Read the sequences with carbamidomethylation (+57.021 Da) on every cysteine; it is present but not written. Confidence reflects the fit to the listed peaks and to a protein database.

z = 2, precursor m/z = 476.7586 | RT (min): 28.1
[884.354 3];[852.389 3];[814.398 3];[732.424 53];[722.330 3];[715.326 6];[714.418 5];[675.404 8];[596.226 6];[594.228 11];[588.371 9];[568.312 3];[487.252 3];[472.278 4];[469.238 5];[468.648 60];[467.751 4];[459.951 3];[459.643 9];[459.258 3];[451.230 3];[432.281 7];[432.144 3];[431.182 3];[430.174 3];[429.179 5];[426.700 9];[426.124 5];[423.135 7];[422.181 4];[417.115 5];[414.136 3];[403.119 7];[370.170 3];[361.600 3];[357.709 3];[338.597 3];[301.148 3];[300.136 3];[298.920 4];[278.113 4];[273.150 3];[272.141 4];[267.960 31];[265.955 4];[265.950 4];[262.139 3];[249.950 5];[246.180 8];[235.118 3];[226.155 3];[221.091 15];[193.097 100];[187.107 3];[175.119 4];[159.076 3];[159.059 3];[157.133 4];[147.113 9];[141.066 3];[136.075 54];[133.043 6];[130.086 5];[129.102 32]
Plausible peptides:
1. GYGSGVSVVK, probability 99%
Precursor error: +0.1 ppm
Backbone bonds with an ion: 6 of 9
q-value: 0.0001
Neutral mass: 951.503 Da
Stretches of unproven order: G1-Y2, G5-V6, S7-V8
Peak assignments:
y1-H2O: 129.102
y1-NH3: 130.086
imm(Y): 136.075
y1: 147.113
int(VS): 187.107
a2: 193.097
b2: 221.091
y2: 246.180
b3: 278.113
int(GSGV): 301.148
y8-H2O²⁺: 357.709
y4: 432.281
prec-H2O²⁺: 467.751
y6: 588.371
y7: 675.404
y8-H2O: 714.418
y8: 732.424

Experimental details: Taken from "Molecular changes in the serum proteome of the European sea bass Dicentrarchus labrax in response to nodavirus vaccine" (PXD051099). This one is from Dicentrarchus labrax. Experimental condition: material: blood serum. The proteins were cleaved with trypsin. MS/MS acquired on Orbitrap Exploris 480.